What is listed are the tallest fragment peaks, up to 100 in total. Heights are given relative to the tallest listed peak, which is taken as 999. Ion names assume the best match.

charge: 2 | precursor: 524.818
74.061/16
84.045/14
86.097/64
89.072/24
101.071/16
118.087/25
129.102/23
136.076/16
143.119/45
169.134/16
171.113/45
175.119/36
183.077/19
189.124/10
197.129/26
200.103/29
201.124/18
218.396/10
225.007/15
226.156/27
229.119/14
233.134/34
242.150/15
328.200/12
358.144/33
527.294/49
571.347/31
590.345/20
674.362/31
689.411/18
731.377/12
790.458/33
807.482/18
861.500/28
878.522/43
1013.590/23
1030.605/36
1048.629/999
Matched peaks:
y(1) +R: 175.119
y(6): 807.482
y(7) +A: 878.522
b(2) +GL: 171.113
b(3) +A: 242.150
y(4)-NH3: 590.345
y(5)-NH3: 689.411
y(6)-NH3: 790.458
y(7)-NH3: 861.500
a(2): 143.119
p: 1048.629
T immonium: 74.061
L/I immonium: 86.097
Y immonium: 136.076
Leading candidate: GLATVIRYR
Reliability: fairly high, 90%
Modified residues: none
Chemical formula: C47H81N15O12
Calculated monoisotopic mass: 1047.6189 Da
Matched intensity: 72%
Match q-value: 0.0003
Protein match: Staphylococcal nuclease domain-containing protein 1 (SND1, Q7KZF4)
Organism: Homo sapiens
Neutral mass: 1047.621 Da
Stretches of unproven order: G1-L2, T4-Y8

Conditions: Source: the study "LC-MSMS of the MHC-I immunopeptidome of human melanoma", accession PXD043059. The analysed material came from Homo sapiens. Experimental condition: extract: MHC class I immunoprecipitated peptides. These are peptides measured without any protease digest. What were the spectra measured on? orbitrap.